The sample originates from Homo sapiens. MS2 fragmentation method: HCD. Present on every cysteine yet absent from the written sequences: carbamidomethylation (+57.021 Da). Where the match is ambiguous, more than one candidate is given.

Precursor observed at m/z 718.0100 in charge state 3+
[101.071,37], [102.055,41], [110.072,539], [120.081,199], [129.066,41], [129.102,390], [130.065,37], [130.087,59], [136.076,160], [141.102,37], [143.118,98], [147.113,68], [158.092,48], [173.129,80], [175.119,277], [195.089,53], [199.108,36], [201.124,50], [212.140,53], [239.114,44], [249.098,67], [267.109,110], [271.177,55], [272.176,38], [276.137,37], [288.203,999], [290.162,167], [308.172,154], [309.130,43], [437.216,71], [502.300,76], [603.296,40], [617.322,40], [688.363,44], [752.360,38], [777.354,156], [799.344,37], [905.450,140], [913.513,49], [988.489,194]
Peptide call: GIHETTFNSIM(+15.99)KCDVDIR 90%
Modifications: oxidation on M11; Formula: C90H146N26O31S2; Calculated monoisotopic mass: 2151.0089 Da; Error: -0.3 ppm; Share of listed intensity explained: 74%; Cleavages seen: 8 of 17; Measured neutral mass: 2151.008 Da; Stretches of unproven order: G1-H3, T5-M11, V15-D16
Peak annotations: y2+ at 288.203, Imm-H at 110.072, y1+ at 175.119, Imm-F at 120.081, y8-CH4SO+ at 988.489, b3-H2O+ at 290.162, y6+ at 777.354, b3+ at 308.172, y7+ at 905.450, int. HE at 267.109, a2+ at 143.118, int. SI-CO at 173.129, y4+ at 502.300, b4+ at 437.216, int. HE-H2O at 249.098, y2-NH3+ at 271.177, int. SI at 201.124, y1-NH3+ at 158.092, int. HE-CO at 239.114, Imm-E at 102.055, y5+ at 617.322, int. M(+15.99)K at 276.137